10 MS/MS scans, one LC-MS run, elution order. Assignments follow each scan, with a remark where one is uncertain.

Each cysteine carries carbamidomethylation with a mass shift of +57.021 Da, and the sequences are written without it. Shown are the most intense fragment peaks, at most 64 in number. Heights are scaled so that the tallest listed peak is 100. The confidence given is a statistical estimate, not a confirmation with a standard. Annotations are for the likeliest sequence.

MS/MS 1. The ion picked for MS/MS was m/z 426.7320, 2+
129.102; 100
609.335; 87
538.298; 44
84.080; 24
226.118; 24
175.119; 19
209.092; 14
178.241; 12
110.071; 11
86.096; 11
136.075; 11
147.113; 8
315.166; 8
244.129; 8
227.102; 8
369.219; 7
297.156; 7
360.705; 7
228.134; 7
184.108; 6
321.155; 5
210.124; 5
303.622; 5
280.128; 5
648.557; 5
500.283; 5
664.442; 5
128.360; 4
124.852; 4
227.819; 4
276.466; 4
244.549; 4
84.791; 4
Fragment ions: 84.080 (imm(K-NH3)) | 86.096 (imm(L/I)) | 136.075 (imm(Y)) | 175.119 (y(1)) | 226.118 (b(2)-H2O) | 227.102 (b(2)-NH3) | 244.129 (b(2)) | 297.156 (b(3)-H2O) | 315.166 (b(3)) | 321.155 (y(2)-NH3) | 360.705 (y(6)-NH3^2+) | 369.219 (y(6)^2+) | 538.298 (y(4)) | 609.335 (y(5))
Leading candidate: DKALSYR (prob. 70%)
Measured neutral mass: 851.449 Da

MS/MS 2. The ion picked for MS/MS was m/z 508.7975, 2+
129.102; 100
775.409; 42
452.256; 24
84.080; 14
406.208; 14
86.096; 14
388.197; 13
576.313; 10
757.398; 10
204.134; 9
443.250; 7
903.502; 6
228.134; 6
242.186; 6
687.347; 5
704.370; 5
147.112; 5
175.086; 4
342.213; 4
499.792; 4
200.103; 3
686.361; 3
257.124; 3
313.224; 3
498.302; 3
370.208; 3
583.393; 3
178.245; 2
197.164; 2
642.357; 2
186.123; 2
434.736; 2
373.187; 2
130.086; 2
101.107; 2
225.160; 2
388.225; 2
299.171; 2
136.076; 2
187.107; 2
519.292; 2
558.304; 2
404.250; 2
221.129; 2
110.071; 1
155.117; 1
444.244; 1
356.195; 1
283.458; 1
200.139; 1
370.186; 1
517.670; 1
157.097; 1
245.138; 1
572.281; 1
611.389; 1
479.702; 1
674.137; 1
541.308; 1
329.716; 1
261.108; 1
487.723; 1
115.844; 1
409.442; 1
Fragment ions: nothing assigned
Leading candidate: not identified
Measured neutral mass: 1015.580 Da

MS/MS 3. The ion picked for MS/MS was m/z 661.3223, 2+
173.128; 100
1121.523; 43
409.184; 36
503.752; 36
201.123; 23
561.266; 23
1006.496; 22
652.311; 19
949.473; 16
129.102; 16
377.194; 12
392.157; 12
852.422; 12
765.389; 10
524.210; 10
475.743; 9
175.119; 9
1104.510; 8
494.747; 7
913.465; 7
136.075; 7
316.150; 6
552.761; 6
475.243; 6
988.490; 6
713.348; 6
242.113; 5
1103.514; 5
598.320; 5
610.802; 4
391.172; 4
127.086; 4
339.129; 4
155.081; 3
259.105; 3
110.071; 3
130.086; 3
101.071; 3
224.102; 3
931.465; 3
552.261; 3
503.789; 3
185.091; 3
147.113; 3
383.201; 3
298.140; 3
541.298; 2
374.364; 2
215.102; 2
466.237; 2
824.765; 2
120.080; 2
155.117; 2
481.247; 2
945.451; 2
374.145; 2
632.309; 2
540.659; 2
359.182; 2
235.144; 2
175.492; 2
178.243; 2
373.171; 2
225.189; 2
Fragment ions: nothing assigned
Leading candidate: unidentified
Measured neutral mass: 1320.630 Da

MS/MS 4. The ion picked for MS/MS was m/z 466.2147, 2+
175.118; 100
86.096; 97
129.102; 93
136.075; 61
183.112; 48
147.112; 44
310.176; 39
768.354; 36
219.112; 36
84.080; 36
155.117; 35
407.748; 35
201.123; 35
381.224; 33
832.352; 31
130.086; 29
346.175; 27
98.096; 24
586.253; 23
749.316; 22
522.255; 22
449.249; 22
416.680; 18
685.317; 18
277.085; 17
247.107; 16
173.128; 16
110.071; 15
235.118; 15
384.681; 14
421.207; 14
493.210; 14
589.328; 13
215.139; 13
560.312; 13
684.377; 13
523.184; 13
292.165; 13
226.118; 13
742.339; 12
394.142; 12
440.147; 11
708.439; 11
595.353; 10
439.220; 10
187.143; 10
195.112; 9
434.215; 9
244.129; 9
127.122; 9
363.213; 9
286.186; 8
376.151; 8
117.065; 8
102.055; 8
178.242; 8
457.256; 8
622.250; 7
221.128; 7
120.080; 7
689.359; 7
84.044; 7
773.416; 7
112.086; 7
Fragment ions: nothing assigned
Leading candidate: no reliable match
Measured neutral mass: 930.415 Da

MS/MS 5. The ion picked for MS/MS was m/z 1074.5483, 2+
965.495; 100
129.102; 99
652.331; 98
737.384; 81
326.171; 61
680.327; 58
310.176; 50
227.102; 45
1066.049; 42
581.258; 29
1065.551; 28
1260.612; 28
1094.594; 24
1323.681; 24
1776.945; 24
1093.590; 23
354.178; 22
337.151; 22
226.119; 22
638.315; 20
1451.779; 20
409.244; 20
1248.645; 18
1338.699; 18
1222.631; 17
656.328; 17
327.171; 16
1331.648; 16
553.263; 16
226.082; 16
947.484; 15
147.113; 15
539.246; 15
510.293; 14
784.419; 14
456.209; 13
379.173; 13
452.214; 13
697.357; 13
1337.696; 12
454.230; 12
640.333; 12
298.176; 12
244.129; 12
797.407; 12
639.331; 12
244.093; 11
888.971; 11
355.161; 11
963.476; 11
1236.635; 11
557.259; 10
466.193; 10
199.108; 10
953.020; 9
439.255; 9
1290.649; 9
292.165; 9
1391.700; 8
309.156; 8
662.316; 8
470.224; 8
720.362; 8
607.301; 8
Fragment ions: 129.102 (y(1)-H2O) | 147.113 (y(1)) | 199.108 (b(2)-NH3) | 292.165 (y(2)-H2O) | 310.176 (y(2)) | 697.357 (b(14)-H2O^2+) | 720.362 (y(6)-NH3) | 737.384 (y(6)) | 797.407 (b(16)-NH3^2+) | 1065.551 (parent-H2O^2+) | 1066.049 (parent-NH3^2+) | 1248.645 (b(13)) | 1331.648 (y(12))
Leading candidate: KSGLQFGVGGVMSYAKNNYK (prob. 70%)
Measured neutral mass: 2147.082 Da

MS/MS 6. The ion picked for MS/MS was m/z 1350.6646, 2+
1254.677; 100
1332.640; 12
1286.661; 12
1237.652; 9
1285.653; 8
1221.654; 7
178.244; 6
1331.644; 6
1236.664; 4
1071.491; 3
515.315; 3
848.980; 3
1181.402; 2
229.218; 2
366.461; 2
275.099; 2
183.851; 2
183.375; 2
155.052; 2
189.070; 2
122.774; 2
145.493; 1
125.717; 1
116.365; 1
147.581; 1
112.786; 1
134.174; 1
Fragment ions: 1236.664 (y(11)-H2O) | 1237.652 (y(11)-NH3) | 1254.677 (y(11)) | 1331.644 (b(12))
Leading candidate: GQQETFTSPELLDYISKQTSRGSK (prob. 50%)
Measured neutral mass: 2699.315 Da

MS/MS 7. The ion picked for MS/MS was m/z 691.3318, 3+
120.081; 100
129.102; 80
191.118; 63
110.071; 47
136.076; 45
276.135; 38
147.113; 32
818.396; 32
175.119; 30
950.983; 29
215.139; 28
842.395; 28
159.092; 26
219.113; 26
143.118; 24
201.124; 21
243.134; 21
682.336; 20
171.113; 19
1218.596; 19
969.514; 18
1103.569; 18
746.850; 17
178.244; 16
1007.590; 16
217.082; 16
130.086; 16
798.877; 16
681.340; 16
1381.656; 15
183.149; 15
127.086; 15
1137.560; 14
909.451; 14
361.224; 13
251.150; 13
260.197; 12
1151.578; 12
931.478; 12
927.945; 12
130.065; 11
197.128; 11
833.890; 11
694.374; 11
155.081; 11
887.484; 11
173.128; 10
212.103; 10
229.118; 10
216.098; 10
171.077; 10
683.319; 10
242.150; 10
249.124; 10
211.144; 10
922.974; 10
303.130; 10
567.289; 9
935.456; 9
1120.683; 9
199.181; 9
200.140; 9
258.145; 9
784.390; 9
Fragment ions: nothing assigned
Leading candidate: unassigned
Measured neutral mass: 2070.974 Da

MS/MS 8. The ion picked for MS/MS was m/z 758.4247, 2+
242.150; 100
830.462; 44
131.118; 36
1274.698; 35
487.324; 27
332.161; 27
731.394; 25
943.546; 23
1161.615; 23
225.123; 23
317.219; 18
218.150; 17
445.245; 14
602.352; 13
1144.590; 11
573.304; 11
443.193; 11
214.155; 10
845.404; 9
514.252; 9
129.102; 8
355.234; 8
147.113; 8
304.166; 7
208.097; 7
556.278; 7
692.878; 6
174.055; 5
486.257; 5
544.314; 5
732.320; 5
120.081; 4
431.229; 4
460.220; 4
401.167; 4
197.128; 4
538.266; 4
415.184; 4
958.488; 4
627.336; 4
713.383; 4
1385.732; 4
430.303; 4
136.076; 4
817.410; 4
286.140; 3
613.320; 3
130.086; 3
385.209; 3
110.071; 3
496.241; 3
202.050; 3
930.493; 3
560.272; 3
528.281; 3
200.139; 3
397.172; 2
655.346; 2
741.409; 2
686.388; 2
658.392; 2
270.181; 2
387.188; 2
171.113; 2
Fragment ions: nothing assigned
Leading candidate: no reliable match
Measured neutral mass: 1514.835 Da

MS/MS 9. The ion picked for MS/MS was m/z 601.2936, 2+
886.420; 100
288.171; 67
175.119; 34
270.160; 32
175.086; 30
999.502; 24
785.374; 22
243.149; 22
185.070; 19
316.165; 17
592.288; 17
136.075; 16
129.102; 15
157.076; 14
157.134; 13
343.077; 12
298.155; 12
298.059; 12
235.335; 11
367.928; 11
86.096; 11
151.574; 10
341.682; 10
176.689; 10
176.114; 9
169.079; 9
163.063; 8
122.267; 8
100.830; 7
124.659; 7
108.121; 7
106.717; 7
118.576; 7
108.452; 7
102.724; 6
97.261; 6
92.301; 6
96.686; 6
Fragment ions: nothing assigned
Leading candidate: unassigned
Measured neutral mass: 1200.573 Da

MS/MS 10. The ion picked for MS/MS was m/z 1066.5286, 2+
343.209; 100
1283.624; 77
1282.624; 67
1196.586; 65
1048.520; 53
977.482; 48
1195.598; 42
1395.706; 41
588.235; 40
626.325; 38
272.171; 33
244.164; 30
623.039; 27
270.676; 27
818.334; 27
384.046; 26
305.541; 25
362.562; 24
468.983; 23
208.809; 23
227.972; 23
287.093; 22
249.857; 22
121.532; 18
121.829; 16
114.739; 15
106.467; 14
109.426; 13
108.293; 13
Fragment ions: nothing assigned
Leading candidate: not identified
Measured neutral mass: 2131.043 Da
Some peaks fit a peptide that may have been co-isolated: SGVTDYLLSFAGFFPADAPR (2+, m/z 1066.03): 272.171 (y(2)) | 343.209 (y(3)) | 626.325 (y(6)) | 977.482 (y(9)) | 1048.520 (y(10)) | 1282.624 (y(12)) | 1395.706 (y(13))

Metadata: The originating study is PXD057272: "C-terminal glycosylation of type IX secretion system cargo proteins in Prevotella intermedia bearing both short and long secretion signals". Material from Prevotella intermedia ATCC 25611 = DSM 20706 was analysed. Sample details: strain: ATCC 25611; medium: brain-heart infusion and tryptic soy broth with hemin, vitamin K and cysteine; time: 24 h growth. Proteolysis: trypsin. Instrument = Orbitrap Fusion Lumos.